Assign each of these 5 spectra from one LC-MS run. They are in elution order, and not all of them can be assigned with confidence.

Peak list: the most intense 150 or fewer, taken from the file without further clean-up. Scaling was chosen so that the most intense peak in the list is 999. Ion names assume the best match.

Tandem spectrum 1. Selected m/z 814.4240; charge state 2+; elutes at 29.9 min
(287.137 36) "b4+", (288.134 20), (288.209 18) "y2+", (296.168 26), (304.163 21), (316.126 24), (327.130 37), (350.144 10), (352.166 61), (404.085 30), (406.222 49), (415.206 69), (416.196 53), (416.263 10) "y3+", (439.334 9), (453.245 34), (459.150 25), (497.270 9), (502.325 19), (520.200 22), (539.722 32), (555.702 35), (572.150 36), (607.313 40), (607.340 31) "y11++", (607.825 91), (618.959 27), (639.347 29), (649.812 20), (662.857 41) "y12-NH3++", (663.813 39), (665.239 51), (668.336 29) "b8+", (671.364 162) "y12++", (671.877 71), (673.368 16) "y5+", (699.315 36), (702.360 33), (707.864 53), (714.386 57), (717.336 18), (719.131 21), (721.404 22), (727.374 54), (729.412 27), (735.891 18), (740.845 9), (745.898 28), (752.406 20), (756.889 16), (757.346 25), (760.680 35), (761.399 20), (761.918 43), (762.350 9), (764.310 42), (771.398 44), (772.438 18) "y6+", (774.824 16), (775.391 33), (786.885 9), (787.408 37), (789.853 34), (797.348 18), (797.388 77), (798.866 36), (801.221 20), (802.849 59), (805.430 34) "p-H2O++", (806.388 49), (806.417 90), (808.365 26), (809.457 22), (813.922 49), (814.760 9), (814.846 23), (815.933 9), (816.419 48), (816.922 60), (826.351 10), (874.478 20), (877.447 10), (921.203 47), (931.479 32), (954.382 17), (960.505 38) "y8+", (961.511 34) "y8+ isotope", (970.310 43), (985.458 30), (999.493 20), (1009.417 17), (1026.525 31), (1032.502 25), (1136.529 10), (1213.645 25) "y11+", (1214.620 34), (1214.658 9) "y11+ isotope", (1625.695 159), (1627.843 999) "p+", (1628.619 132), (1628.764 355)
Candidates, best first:
  ASGAQPGVSTVQEQLR	fairly high, 90%
Formula: C67H114N22O25
Explained intensity: 31%
From protein: spleen exonuclease (PLD4, A0AAA9RYQ6)
Residues: 625-640
Measured neutral mass: 1626.833 Da
Order not shown by the fragments: A1-A4, P6-V8, S9-T10, Q12-E13, L15-R16

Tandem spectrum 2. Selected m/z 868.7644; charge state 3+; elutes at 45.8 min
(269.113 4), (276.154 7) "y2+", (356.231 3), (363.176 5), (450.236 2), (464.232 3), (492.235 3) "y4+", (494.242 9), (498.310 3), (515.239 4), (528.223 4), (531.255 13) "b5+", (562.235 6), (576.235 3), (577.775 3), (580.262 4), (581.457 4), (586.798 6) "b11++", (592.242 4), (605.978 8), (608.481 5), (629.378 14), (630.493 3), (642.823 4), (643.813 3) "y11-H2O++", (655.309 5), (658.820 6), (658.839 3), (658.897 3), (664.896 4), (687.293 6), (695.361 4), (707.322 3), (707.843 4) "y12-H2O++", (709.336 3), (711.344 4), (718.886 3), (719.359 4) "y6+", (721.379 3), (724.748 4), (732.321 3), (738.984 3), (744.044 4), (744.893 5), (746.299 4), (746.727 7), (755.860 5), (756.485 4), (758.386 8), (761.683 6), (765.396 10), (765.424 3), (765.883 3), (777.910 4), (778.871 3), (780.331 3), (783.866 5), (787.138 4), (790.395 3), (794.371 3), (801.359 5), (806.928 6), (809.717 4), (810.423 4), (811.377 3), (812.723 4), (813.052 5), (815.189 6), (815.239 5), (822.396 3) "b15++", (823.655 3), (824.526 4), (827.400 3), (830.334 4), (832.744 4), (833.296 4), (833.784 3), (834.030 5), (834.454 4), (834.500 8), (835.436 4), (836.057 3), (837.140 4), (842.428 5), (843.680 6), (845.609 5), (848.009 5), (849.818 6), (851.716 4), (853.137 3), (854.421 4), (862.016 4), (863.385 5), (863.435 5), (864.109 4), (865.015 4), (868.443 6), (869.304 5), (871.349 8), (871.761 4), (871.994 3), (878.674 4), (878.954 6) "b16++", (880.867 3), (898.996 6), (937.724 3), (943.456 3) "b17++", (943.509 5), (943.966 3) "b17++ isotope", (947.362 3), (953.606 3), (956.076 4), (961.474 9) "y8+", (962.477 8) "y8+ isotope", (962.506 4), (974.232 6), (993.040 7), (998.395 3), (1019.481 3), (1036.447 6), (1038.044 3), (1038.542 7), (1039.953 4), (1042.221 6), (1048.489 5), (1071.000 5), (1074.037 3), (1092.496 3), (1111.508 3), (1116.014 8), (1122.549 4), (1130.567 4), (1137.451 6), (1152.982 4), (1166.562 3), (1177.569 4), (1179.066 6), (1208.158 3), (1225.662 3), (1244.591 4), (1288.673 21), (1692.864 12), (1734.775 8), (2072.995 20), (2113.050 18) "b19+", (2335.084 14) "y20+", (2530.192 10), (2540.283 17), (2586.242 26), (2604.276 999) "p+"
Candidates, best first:
  LGVNM(ox)PSTDKLQEVDLEVQSEEK	low, 60%
Measured neutral mass: 2603.271 Da

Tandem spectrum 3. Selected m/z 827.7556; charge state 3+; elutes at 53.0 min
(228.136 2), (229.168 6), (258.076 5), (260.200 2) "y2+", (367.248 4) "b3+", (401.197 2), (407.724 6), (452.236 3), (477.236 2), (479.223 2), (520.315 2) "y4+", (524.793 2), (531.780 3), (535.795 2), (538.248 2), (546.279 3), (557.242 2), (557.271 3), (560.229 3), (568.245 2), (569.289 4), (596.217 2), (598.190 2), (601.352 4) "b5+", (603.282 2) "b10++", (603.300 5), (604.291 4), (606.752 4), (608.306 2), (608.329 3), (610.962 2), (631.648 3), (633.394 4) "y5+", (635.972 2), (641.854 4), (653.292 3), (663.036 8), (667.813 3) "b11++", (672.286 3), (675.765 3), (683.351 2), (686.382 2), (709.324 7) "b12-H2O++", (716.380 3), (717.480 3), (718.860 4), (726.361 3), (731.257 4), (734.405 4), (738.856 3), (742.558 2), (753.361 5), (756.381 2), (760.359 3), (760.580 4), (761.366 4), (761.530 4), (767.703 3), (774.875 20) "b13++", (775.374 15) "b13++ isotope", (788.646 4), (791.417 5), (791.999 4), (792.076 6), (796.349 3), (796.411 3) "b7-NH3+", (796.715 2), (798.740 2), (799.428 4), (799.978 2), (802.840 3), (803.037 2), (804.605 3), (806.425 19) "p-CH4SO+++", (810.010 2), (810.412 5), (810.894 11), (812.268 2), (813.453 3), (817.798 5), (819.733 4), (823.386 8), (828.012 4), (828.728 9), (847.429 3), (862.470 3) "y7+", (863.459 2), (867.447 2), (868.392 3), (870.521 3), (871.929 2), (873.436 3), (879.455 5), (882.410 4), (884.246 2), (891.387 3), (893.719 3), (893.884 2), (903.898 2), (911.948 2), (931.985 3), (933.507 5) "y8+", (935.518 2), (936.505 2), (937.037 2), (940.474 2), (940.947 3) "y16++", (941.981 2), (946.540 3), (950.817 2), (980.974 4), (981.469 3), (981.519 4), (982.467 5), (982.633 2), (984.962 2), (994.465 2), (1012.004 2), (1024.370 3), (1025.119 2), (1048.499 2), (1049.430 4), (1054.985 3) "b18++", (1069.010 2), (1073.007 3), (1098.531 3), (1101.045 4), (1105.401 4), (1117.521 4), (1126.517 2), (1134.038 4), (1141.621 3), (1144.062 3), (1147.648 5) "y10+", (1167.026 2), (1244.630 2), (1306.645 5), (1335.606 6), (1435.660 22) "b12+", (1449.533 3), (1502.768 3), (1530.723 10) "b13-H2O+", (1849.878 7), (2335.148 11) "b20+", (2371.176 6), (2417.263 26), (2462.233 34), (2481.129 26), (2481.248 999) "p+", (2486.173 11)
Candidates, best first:
  RPIPHPDYNDETLANDIM(ox)LLK	low, 60%
Measured neutral mass: 2480.245 Da

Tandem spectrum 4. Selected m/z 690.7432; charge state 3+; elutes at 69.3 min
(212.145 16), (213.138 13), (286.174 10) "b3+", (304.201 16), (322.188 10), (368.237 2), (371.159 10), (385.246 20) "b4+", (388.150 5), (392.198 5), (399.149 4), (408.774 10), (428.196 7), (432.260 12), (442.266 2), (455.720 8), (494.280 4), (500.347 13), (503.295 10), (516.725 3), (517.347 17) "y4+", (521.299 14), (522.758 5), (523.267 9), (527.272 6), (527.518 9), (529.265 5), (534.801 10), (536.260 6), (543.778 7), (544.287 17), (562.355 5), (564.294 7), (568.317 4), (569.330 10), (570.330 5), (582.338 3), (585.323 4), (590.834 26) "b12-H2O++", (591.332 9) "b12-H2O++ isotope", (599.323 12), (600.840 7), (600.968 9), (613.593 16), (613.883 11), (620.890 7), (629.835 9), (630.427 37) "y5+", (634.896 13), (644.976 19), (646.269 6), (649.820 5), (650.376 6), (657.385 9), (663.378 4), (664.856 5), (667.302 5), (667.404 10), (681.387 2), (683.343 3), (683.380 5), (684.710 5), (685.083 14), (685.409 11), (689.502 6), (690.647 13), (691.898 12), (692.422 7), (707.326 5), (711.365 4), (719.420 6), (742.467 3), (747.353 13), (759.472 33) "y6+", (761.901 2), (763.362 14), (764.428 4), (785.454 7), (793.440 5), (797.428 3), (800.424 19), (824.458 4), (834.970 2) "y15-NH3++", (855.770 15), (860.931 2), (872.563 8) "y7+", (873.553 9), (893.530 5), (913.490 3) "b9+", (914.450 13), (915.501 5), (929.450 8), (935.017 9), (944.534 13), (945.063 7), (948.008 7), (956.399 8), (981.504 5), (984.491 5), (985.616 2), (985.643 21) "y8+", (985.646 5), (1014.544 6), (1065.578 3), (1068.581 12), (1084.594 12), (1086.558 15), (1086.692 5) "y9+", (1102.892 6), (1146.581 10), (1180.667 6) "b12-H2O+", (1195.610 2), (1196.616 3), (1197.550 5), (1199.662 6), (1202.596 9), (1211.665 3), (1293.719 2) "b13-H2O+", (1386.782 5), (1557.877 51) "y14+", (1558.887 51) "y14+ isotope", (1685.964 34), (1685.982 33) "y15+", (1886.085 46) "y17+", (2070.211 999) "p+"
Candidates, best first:
  AITVKGVDEATIIEILTKR	fairly high, 90%
Formula: C92H164N24O29
Explained intensity: 62%
From protein: Annexin A1 (ANXA1, P46193)
Residues: 54-72
Measured neutral mass: 2069.208 Da
Order not shown by the fragments: A1-I2, G6-E9, L16-R19

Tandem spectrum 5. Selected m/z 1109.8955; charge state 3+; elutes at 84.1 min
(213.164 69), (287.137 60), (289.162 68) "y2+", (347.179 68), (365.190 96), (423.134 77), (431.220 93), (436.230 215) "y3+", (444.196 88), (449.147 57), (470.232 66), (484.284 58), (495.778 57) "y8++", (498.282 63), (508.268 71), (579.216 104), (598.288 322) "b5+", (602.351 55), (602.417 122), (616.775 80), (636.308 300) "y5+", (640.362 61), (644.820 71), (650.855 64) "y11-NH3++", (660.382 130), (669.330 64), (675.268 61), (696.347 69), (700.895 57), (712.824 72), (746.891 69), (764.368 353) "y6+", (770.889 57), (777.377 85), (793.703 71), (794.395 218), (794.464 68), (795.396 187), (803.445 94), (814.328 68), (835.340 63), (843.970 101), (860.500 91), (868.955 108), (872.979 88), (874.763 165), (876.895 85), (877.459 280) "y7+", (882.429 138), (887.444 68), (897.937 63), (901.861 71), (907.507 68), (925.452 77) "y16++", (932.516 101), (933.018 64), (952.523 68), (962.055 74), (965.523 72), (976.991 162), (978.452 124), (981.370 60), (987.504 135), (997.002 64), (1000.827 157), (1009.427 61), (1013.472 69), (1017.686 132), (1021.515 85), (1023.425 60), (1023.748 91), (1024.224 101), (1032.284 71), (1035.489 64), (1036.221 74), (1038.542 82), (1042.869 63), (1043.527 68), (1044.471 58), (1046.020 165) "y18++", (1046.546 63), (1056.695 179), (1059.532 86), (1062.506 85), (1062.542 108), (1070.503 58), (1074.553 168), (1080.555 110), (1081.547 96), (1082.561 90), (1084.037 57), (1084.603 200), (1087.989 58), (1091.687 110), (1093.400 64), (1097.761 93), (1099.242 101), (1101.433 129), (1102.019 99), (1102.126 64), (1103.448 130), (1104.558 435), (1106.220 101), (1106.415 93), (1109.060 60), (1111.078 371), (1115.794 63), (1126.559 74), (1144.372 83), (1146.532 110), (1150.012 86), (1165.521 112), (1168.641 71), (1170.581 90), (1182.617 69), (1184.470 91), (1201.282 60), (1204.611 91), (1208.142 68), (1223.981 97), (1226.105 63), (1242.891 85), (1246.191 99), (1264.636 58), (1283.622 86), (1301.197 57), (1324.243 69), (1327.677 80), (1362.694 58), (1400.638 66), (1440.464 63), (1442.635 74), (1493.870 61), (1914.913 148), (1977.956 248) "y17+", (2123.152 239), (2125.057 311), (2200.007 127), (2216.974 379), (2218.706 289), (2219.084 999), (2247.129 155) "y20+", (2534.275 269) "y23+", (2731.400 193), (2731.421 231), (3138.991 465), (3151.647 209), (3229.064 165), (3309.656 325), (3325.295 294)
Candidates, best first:
  LSSYFPVSSLGVLQEDSSNIVDLLQEAFNR	fairly high, 90%
Formula: C148H231N37O50
Explained intensity: 14%
From protein: Integrin beta (ITGB4, E1B864)
Residues: 336-365
Measured neutral mass: 3326.665 Da
Order not shown by the fragments: L1-F5, P6-V7, S8-L10, G11-V12, E15-D22, E26-A27, N29-R30

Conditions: The specimen is from Bos taurus. Sample conditions: material: feces; setting: rewilded free-ranging herd, forest and coastal foraging; extract: microbial cell protein, in-gel tryptic digest. Proteins were proteolysed with trypsin. Source instrument: timsTOF Pro.